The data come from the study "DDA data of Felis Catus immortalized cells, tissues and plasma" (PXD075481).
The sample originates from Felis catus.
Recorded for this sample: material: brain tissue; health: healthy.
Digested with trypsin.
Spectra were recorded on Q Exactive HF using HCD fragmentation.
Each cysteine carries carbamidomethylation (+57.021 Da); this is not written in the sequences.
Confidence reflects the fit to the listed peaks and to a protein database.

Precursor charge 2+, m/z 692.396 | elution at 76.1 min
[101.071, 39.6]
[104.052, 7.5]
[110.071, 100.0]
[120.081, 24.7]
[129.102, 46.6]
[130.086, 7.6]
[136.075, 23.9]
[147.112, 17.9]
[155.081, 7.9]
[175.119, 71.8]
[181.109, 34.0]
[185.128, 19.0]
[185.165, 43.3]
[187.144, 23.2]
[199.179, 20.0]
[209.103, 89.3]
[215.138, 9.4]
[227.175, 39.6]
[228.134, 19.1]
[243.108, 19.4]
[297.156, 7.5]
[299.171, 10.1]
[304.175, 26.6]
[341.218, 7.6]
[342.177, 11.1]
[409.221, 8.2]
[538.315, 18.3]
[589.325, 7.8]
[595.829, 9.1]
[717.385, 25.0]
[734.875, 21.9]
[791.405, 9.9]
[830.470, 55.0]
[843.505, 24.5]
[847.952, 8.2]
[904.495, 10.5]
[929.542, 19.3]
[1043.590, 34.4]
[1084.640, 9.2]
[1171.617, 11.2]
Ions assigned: [(175.119, "y1 +R"), (589.325, "y5"), (717.385, "y6 +Q"), (830.470, "y7 +I"), (929.542, "y8 +V"), (1043.590, "y9 +N"), (341.218, "b3 +LVQ"), (185.165, "a2"), (342.177, "VQN internal"), (101.071, "Imm-Q")]
Possible sequences:
1) LVQNVIQTVVDR (very high, 99%)
Formula: C60H106N18O19 | Matched intensity: 32% | Backbone bonds with an ion: 6 of 11 | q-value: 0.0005 | Species: Felis catus | Order taken from the database: L1-Q3, T8-D11